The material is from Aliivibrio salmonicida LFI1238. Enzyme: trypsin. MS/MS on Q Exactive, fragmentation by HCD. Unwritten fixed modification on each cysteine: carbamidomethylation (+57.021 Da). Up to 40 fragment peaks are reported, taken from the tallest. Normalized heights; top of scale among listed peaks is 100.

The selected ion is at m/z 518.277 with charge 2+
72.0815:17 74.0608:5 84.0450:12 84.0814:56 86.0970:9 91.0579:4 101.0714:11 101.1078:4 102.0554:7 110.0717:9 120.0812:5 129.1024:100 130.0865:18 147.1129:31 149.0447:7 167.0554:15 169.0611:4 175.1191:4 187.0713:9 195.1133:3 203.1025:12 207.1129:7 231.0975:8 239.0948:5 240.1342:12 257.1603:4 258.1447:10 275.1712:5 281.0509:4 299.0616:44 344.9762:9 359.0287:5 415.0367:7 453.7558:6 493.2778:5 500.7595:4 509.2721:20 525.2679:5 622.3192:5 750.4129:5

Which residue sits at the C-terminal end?
That is lysine (K).

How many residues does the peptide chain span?
A total of 9 residues.

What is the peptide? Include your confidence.
EGVKEFAQK - 99%

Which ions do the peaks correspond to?
72.0815 imm. V
84.0450 imm. E-18
84.0814 imm. K-17
101.0714 imm. Q
101.1078 imm. K
102.0554 a1
120.0812 imm. F
129.1024 y1-18
130.0865 y1-17
147.1129 y1
169.0611 b2-18
187.0713 b2
257.1603 y2-18
258.1447 a3
275.1712 y2
453.7558 y8^2
493.2778 y4
509.2721 precursor-18^2
525.2679 b5-18
622.3192 y5
750.4129 y6

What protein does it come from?
Succinate--CoA ligase [ADP-forming] subunit beta (sucC, B6EHV6), residues 67 to 75.

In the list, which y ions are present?
y1, y2, y4, y5, y6 and y8.

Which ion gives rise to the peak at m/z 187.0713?
m/z: 187.0713 | Ion: b2 | Description: the first 2 residues (EG), charge 1+